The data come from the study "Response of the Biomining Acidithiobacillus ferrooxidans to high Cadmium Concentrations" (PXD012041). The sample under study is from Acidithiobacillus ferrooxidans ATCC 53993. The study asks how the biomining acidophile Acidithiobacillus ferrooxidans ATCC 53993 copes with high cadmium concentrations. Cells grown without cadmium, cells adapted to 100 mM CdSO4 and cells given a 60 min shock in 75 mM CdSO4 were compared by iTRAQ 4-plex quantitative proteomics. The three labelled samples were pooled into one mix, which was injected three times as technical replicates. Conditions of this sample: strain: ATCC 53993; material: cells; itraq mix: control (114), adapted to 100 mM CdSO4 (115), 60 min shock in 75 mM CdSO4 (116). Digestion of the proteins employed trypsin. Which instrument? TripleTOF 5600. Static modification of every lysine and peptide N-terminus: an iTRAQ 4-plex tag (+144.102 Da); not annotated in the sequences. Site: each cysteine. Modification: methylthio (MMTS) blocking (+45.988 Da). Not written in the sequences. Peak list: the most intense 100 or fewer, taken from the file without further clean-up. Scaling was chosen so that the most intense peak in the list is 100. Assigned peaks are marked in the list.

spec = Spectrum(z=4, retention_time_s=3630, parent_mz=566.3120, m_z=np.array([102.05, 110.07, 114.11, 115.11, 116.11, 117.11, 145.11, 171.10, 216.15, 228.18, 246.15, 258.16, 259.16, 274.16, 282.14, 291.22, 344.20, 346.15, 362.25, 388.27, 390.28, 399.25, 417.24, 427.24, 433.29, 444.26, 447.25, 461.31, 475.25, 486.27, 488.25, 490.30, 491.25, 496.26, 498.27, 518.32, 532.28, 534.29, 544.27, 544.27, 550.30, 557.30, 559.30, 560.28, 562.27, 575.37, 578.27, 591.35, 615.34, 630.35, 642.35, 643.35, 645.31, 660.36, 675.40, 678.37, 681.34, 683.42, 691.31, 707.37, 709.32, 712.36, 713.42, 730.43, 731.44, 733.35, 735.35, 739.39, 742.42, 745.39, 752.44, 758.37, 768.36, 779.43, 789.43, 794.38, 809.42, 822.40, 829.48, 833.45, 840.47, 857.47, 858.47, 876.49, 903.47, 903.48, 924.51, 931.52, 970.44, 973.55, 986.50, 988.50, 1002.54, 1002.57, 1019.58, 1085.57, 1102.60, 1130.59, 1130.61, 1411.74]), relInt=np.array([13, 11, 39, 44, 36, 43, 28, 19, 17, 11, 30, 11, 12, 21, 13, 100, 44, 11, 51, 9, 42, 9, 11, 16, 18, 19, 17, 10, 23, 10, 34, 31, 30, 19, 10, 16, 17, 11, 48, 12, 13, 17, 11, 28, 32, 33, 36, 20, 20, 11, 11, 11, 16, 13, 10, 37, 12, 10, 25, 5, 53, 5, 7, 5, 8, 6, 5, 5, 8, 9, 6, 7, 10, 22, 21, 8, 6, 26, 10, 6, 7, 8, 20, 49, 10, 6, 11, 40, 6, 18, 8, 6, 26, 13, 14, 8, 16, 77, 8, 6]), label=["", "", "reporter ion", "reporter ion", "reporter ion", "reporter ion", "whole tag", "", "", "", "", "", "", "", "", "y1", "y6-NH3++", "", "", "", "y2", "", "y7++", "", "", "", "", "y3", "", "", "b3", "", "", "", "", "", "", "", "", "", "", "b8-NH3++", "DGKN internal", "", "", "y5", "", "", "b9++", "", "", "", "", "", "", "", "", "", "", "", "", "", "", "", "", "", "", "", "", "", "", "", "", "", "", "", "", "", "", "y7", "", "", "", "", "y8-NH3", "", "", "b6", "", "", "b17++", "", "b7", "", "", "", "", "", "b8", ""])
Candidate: EVDGKNAQVLSEEGGAVK
Conf.: very high
Runners-up: -
Elemental formula: C88[13C]9H164N25[15N]3O33
Precursor mass error: -1.8 ppm
Matched intensity: 32%
Bonds covered: 10 of 17
Protein match: NAD(P)/FAD-dependent oxidoreductase (DN052_09350, A0A2W1K2S0)
Location: 222-239
Organism: Acidithiobacillus ferrooxidans
Order not shown by the fragments: E1-D3, G4-N6, L10-S11
Further peaks fit a co-eluting peptide: AAGMSM(ox)IPTSTGAAK, 3+, precursor 566.62. Ions: 433.29 is y3, 475.25 is b4, 709.32 is b6, 822.40 is b7, 876.49 is y8